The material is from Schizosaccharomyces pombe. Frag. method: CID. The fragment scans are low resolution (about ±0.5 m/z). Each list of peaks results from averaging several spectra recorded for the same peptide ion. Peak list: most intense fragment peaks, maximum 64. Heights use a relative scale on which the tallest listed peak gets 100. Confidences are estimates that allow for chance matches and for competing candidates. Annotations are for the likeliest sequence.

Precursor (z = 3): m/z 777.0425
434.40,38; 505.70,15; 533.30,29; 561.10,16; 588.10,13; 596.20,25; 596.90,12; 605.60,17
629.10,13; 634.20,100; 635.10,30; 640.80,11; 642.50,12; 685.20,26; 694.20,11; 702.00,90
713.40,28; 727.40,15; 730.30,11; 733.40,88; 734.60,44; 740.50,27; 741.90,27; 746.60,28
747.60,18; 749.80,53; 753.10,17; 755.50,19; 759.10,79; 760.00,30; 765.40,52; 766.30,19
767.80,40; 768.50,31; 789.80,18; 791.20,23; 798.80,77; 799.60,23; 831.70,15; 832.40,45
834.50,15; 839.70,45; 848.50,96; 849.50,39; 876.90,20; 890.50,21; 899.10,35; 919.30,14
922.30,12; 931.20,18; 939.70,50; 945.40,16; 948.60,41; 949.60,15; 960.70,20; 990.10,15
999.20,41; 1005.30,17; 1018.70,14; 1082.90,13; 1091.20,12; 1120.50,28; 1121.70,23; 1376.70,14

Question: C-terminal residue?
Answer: Lysine, symbol K.

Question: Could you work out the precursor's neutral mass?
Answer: 2328.106 Da; that is (m/z − 1.00728) times 3.

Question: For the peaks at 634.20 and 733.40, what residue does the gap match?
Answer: They sit 99.20 apart, and that matches valine (V) (residue mass 99.07).

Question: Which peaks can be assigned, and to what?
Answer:
533.30	y5
634.20	y6 +T
733.40	y7 +V
832.40	y8 +V
1120.50	y10 +C[+57.0215]Q
561.10	y10++
642.50	y11++ +Y
1005.30	y18++
945.40	b8
685.20	b11++ +TYC[+57.0215]
749.80	b12++ +Q
798.80	b13++ +V
848.50	b14++ +V
899.10	b15++ +T
948.60	b16++ +V
999.20	b17++ +T
727.40	b6-H2O
596.20	b10-H2O++
740.50	b12-H2O++
789.80	b13-H2O++
990.10	b17-H2O++
635.10	y6 isotope
734.60	y7 isotope
1121.70	y10 isotope

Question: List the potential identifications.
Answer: YRPVDNEATYC[+57.0215]QVVTVTGEK, 99%